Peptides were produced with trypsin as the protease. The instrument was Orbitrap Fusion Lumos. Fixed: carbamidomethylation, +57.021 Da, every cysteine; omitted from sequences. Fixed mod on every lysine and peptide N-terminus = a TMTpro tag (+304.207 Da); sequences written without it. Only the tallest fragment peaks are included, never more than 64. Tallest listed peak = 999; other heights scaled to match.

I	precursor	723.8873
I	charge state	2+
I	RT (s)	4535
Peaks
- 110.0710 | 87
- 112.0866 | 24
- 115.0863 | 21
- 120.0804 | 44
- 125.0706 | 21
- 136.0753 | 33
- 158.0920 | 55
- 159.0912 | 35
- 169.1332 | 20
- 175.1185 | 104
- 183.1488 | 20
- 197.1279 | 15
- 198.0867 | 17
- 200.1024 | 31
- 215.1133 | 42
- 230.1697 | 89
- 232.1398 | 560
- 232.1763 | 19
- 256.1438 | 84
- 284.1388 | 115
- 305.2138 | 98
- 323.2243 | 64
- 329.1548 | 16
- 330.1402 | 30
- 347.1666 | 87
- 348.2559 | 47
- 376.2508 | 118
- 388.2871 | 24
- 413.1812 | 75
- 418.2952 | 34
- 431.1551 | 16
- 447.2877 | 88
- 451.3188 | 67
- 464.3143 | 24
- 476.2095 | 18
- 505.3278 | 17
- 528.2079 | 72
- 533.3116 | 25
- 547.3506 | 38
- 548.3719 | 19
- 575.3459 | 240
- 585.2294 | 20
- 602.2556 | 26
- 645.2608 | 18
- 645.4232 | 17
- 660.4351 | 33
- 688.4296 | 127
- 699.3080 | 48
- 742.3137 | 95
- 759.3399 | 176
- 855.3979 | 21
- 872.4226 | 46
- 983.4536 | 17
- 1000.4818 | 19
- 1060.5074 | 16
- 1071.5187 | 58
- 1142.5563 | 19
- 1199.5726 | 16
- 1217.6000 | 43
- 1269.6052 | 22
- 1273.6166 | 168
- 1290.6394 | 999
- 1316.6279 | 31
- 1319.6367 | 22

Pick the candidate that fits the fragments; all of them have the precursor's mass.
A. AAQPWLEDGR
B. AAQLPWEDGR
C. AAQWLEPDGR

B, that is, AAQLPWEDGR.

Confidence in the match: high
Peak labels: 175.1185 y1, 232.1398 y2, 347.1666 y3, 476.2095 y4, 759.3399 y6, 872.4226 y7, 1000.4818 y8, 1071.5187 y9, 376.2508 b1, 447.2877 b2, 575.3459 b3, 688.4296 b4, 158.0920 y1-NH3, 215.1133 y2-NH3, 329.1548 y3-H2O, 330.1402 y3-NH3, 645.2608 y5-NH3, 742.3137 y6-NH3, 855.3979 y7-NH3, 983.4536 y8-NH3, 348.2559 a1, 547.3506 a3, 660.4351 a4, 200.1024 internal AQ, 256.1438 internal PW-CO, 284.1388 internal PW, 413.1812 internal PWE, 431.1551 internal WED, 528.2079 internal PWED, 585.2294 internal PWEDG, 112.0866 imm. R-NH3, 159.0912 imm. W, 305.2138 intact tag